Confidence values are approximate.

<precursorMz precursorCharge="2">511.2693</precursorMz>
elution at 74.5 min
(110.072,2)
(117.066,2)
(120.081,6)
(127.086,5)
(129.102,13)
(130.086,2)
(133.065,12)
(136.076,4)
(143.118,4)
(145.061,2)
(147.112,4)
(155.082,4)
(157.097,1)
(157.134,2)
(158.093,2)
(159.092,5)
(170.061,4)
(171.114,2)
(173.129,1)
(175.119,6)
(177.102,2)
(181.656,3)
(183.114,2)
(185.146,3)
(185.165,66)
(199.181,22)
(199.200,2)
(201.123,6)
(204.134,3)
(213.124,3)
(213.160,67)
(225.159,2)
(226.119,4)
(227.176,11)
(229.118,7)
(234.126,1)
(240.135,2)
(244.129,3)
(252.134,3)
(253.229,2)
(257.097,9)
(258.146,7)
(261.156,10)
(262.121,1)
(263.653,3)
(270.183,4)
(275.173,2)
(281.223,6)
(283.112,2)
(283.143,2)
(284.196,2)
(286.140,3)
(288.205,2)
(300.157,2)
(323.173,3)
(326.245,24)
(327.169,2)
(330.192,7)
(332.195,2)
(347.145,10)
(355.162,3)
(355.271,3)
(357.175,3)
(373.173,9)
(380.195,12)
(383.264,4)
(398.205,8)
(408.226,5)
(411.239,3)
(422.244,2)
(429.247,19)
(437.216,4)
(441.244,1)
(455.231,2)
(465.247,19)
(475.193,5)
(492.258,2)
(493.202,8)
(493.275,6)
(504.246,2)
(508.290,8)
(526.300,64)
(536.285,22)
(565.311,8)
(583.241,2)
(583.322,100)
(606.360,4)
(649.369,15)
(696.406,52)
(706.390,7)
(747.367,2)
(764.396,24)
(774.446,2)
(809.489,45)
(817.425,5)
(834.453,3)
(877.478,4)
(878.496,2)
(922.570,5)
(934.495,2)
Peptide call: SGLDLAGFNK (confident)
Mods: none; Calculated mass: 1020.5240 Da; Intensity explained: 18%; Backbone bonds with an ion: 9 of 9; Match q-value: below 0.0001; Protein's organism: Mycobacterium tuberculosis
Interpreted peaks:
147.11 y1
261.16 y2
408.23 y3
465.25 y4
536.29 y5
649.37 y6
764.40 y7
877.48 y8
934.50 y9
145.06 b2
258.15 b3
373.17 b4
129.10 y1-H2O
130.09 y1-NH3
244.13 y2-NH3
747.37 y7-NH3
240.14 b3-H2O
355.16 b4-H2O
117.07 a2
120.08 imm F
Likely interfering peptide: VLLLGPPGAGK (2+), giving y2 204.13, b2 213.16, y3 275.17, b3 326.25, y4 332.20, y5 429.25, y6 526.30, y7 583.32, y8 696.41, y9 809.49, y10 922.57

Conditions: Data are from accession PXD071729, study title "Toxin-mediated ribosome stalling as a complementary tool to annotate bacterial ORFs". Sample from Mycobacterium tuberculosis H37Rv. The sample was digested using trypsin. The measurements were made on Orbitrap Eclipse.